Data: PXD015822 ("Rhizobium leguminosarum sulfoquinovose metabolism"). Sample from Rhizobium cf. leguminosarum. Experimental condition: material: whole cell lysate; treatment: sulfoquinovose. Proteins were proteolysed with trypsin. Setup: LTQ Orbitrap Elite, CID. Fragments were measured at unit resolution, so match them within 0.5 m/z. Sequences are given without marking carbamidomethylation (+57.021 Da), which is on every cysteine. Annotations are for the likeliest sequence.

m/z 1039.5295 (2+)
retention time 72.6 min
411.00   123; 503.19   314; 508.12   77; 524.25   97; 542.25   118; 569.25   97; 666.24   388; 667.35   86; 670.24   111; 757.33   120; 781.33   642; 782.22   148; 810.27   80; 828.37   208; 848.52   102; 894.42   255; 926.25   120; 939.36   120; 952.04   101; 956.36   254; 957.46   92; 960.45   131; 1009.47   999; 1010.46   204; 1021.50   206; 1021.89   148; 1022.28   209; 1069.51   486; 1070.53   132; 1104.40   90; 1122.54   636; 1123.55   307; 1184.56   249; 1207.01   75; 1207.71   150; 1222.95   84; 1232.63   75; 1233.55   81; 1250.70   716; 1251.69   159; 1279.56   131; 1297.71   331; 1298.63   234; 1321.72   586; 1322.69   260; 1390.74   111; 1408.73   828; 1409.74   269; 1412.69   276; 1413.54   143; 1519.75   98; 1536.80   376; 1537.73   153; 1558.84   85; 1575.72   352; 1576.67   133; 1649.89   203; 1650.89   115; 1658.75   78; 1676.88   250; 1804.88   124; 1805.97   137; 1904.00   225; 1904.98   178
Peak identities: {"503.19": "y4", "666.24": "y5 +Y", "781.33": "y6 +D", "894.42": "y7 +L", "1009.47": "y8 +D", "1122.54": "y9 +L", "1250.70": "y10 +Q", "1321.72": "y11 +A", "1408.73": "y12 +S", "1536.80": "y13 +Q", "1649.89": "y14 +L", "960.45": "y17^2+ +QAA", "542.25": "b6", "670.24": "b7 +Q", "757.33": "b8 +S", "828.37": "b9 +A", "956.36": "b10 +Q", "1069.51": "b11 +L", "1184.56": "b12 +D", "1297.71": "b13 +L", "1412.69": "b14 +D", "1575.72": "b15 +Y", "1676.88": "b16 +T", "1804.88": "b17 +Q", "1904.00": "b18 +V", "1232.63": "y10-H2O", "1233.55": "y10-NH3", "1390.74": "y12-H2O", "1519.75": "y13-NH3", "411.00": "b5-H2O", "524.25": "b6-H2O", "810.27": "b9-H2O", "939.36": "b10-NH3", "1279.56": "b13-H2O", "1558.84": "b15-NH3", "1658.75": "b16-H2O", "667.35": "y5 iso1", "782.22": "y6 iso1", "957.46": "b10 iso1", "1010.46": "y8 iso1", "1070.53": "b11 iso1", "1123.55": "y9 iso1", "1251.69": "y10 iso1", "1298.63": "b13 iso1", "1322.69": "y11 iso1", "1409.74": "y12 iso1", "1413.54": "b14 iso1", "1537.73": "y13 iso1", "1576.67": "b15 iso1", "1650.89": "y14 iso1", "1805.97": "b17 iso1", "1904.98": "b18 iso1"}
Possible sequences:
  SAQAALQSAQLDLDYTQVR (0.99)
PTMs: none
Elemental formula: C88H144N26O32
Cleavages seen: 15 of 18
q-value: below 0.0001
Measured neutral mass: 2077.044 Da
Order taken from the database: S1-A2, Q3-A5